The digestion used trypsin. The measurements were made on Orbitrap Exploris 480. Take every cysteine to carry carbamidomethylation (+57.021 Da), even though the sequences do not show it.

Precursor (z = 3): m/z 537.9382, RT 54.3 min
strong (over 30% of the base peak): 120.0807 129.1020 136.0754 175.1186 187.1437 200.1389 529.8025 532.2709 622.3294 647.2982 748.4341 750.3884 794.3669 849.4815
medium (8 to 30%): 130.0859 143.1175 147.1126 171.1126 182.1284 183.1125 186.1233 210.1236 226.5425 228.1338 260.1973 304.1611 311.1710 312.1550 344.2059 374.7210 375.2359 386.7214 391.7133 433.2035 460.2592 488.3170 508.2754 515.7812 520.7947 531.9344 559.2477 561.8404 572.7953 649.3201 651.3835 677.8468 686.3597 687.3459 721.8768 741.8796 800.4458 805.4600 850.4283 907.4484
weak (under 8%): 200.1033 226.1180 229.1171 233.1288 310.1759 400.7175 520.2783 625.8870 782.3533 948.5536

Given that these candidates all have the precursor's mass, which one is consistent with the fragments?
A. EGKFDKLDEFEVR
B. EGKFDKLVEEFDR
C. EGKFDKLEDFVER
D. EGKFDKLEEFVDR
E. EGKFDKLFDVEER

E
b and y ions that find a matching peak: 5 for A, 5 for B, 6 for C, 5 for D and 9 for E.

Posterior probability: 99%
Labelled peaks: {"175.1186": "y1", "304.1611": "y2", "433.2035": "y3", "532.2709": "y4", "647.2982": "y5", "794.3669": "y6", "907.4484": "y7", "649.3201": "y10(2+)", "741.8796": "y12(2+)", "559.2477": "b5-H2O", "687.3459": "b6-H2O", "400.7175": "b7-H2O(2+)", "531.9344": "prec-H2O(3+)", "120.0807": "F immonium"}
Further peaks fit a co-eluting peptide: QVTPYLLSR (2+), giving b2 228.1338, y3 375.2359, y4 488.3170, y5 651.3835, y6 748.4341, y7 849.4815, y8 948.5536